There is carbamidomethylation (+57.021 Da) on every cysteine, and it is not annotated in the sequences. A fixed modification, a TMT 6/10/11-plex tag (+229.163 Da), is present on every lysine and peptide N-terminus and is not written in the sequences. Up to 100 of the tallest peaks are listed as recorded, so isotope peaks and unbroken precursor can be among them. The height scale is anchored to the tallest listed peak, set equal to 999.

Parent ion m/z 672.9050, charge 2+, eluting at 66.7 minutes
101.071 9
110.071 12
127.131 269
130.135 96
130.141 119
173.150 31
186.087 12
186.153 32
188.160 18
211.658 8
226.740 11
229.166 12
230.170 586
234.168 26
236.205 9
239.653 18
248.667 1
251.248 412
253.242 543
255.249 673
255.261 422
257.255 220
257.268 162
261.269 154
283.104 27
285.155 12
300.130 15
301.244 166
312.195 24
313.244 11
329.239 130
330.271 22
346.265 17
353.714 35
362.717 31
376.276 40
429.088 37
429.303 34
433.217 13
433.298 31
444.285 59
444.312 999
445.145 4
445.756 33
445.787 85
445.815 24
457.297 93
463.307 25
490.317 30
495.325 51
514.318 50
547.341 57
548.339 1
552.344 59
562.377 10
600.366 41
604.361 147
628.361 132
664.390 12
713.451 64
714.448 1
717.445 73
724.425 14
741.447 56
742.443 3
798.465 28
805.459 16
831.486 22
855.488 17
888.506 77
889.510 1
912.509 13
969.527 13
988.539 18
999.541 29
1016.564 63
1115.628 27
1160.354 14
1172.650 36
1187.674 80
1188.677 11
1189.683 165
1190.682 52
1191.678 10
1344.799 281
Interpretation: VQGNLGGGGK (almost certain)
Modifications: only the fixed ones; Elemental formula: C52[13C]8H103N15[15N]2O17; Cleavages seen: 9 of 9; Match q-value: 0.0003; Species: Cyprinodon variegatus; Precursor neutral mass: 1343.795 Da; Order not fixed by the main ion series: none
Interpreted peaks:
m/z 230.17: tag ion
m/z 1344.80: p
m/z 127.13: tag reporter
m/z 301.24: a1
m/z 604.36: y5
m/z 628.36: b4
m/z 329.24: b1
m/z 130.14: tag reporter
m/z 130.14: tag reporter
m/z 457.30: b2
m/z 888.51: y8
m/z 717.45: y6
m/z 713.45: a5
m/z 1016.56: y9
m/z 547.34: y4
m/z 741.45: b5
m/z 514.32: b3
m/z 600.37: a4
m/z 376.28: y1
m/z 429.30: a2
m/z 433.30: y2
m/z 490.32: y3
m/z 999.54: y9-NH3
m/z 798.47: b6
m/z 831.49: y7
m/z 855.49: b7
m/z 724.43: b5-NH3
m/z 969.53: b9
m/z 912.51: b8
m/z 664.39: p-NH3^2+
m/z 101.07: imm Q
m/z 548.34: y4 13C
m/z 714.45: a5 13C
m/z 889.51: y8 13C

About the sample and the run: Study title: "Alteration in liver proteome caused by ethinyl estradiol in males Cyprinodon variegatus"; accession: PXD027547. Species: Cyprinodon variegatus. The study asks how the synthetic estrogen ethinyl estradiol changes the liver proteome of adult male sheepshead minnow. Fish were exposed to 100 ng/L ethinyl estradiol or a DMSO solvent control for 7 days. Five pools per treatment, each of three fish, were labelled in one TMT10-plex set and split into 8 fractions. Sample details: run type: fraction series; material: liver; sex: male; TMT mix: 5 ethinyl estradiol 100 ng/L pools and 5 solvent control (DMSO) pools; time: 7 days exposure. The protease used was trypsin. The instrument was LTQ Orbitrap Elite.